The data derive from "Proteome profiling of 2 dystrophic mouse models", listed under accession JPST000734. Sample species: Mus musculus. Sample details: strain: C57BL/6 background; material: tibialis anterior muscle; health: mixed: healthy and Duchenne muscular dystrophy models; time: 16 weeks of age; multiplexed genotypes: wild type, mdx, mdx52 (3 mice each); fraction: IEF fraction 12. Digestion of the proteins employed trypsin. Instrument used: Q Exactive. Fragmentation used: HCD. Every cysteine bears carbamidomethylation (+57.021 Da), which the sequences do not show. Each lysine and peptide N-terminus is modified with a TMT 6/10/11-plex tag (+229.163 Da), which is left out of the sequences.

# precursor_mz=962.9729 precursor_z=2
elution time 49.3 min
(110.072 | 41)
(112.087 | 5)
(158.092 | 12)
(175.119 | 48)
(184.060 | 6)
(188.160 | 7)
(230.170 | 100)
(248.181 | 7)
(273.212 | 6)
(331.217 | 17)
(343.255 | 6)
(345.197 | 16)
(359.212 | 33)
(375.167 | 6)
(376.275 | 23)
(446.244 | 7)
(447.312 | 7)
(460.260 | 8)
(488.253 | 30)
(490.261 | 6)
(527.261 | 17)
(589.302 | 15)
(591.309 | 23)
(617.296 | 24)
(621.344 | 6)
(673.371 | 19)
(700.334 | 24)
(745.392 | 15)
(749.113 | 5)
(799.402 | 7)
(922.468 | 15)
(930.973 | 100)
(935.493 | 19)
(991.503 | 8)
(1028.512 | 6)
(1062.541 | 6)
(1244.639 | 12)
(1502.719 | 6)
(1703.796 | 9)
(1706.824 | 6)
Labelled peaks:
* 175.119 = y1
* 490.261 = y4
* 591.309 = y5
* 991.503 = y9
* 1062.541 = y10
* 359.212 = b1
* 488.253 = b2
* 617.296 = b3
* 158.092 = y1-NH3
* 1244.639 = y12-CH4SO
* 700.334 = b4-CH4SO
* 799.402 = b5-CH4SO
* 1028.512 = b8-CH4SO
* 331.217 = a1
* 460.260 = a2
* 589.302 = a3
* 930.973 = p-CH4SO^2+
* 112.087 = imm. R-NH3
* 230.170 = intact tag
Suggested sequence: EEEM(ox)VASALETVSER
Certainty: 0.99
Mods: oxidation on M4
Elemental formula: C76[13C]4H134N19[15N]O32S
Monoisotopic mass: 1923.9298 Da
Precursor error: +0.7 ppm
Share of listed intensity explained: 66%
Backbone bonds with an ion: 8 of 14
Protein match: Vacuolar protein-sorting-associated protein 36 (Vps36, Q91XD6)
Residues: 320-334
Precursor neutral mass: 1923.931 Da
Stretches of unproven order: M4-V5, S7-E10, V12-E14